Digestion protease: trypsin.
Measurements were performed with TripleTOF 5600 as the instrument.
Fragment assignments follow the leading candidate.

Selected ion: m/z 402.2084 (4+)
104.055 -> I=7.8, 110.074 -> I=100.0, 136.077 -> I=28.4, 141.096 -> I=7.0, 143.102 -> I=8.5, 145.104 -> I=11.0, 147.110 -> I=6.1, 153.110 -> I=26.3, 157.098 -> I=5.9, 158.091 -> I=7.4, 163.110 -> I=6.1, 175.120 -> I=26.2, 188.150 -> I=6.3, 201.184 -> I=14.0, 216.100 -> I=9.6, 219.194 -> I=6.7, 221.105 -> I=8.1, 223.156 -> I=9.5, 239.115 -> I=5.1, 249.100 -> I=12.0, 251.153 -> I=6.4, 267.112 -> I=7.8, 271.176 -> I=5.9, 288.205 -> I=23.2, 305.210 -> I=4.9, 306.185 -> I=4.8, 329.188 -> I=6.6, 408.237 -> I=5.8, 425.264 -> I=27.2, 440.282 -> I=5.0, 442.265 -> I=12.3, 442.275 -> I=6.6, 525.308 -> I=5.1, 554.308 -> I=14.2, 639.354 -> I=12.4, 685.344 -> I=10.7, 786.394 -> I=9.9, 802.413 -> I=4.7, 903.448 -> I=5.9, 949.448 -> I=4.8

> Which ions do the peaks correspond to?
imm(M) 104.055, imm(H) 110.074, imm(Y) 136.077, y1-NH3 158.091, y1 175.120, internal TN 216.100, internal HI-CO 223.156, internal EH-CO 239.115, internal EH-H2O 249.100, internal HI 251.153, internal EH 267.112, y2-NH3 271.176, y2 288.205, b3++ 329.188, y3-NH3 408.237, y3 425.264, b1 442.275, b2-H2O 525.308, y4 554.308, b3-H2O 639.354, y5 685.344, y6 786.394, b4-H2O 802.413

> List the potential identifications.
[+304.2054]-HTNYTMEHIR
How sure: 99%
Other possibilities: none

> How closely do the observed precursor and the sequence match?
Expected m/z 402.2082; deviation +0.5 ppm.

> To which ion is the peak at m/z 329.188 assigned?
At m/z 329.188: b3++, corresponding to the first 3 residues (HTN), charge 2+.